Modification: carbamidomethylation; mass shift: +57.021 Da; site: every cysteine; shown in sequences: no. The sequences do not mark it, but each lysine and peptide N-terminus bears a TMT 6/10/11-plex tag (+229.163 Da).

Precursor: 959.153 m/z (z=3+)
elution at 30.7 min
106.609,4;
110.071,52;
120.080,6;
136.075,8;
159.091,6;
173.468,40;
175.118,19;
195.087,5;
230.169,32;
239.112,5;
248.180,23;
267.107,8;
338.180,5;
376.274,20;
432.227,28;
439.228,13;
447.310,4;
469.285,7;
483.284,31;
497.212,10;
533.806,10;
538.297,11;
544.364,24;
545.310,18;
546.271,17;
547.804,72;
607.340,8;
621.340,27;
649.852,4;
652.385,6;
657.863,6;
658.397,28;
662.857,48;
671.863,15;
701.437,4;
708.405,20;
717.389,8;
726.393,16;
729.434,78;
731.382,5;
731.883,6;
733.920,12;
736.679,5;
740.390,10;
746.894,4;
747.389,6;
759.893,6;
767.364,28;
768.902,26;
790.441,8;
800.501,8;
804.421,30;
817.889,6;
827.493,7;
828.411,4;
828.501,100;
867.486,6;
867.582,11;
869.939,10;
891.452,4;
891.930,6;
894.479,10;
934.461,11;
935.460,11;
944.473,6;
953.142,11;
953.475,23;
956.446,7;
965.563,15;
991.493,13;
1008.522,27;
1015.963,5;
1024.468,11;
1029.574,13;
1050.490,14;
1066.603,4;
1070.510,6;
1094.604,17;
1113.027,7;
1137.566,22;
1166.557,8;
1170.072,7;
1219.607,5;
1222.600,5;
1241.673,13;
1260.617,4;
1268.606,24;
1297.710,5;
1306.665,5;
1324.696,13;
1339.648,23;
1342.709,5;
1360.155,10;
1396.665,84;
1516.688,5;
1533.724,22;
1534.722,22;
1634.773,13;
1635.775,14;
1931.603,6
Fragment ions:
- y1, 175.118
- y2, 338.180
- y3, 439.228
- y4, 538.297
- y6, 708.405
- y7, 894.479
- y8, 1008.522
- y9, 1137.566
- y10, 1268.606
- y11, 1339.648
- y12, 1396.665
- y13, 1533.724
- y13^2, 767.364
- y14, 1634.773
- y14^2, 817.889
- y17^2, 1024.468
- y21^2, 1222.600
- b2, 432.227
- b3, 545.310
- b4, 658.397
- b5, 729.434
- b6, 828.501
- b7, 965.563
- b7^2, 483.284
- b8, 1094.604
- b8^2, 547.804
- b9, 1241.673
- b9^2, 621.340
- b10, 1342.709
- b10^2, 671.863
- b11^2, 740.390
- b12^2, 768.902
- b13^2, 804.421
- b14^2, 869.939
- b15^2, 934.461
- b16^2, 991.493
- b18^2, 1113.027
- y13-NH3, 1516.688
- y17-NH3^2, 1015.963
- b10-H2O, 1324.696
- b10-H2O^2, 662.857
- b11-H2O^2, 731.382
- b12-H2O^2, 759.893
- b21-H2O^2, 1260.617
- a5, 701.437
- a6, 800.501
- a8, 1066.603
- precursor-H2O^3, 953.142
- precursor-NH3^3, 953.475
- int HG, 195.087
- int TH, 239.112
- int HE, 267.107
- imm. H, 110.071
- imm. F, 120.080
- imm. Y, 136.075
- imm. W, 159.091
- intact tag, 230.169
- b11-H2O^2+i, 731.883
- y13+i, 1534.722
- y14+i, 1635.775
Best match: SDILAVHEFTHGAMENWGLVTYR 0.99
PTMs: only the fixed ones
Calculated mass: 2874.4326 Da
Bond coverage: 21 of 22
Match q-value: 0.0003
From protein: Aminopeptidase (CTHT_0020550, G0S3C8)
Location: 271-293
Order not fixed by the main ion series: S1-D2

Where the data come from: Sample source (organism): Thermochaetoides thermophila. Experimental condition: strain: CGMCC 3.17990; material: mycelium; medium: CCM medium; time: 3 days growth; temperature: 30, 50 and 55 °C mixed in one TMT set; fraction: 13. Digestion enzyme: trypsin. Setup: Q Exactive Plus, HCD.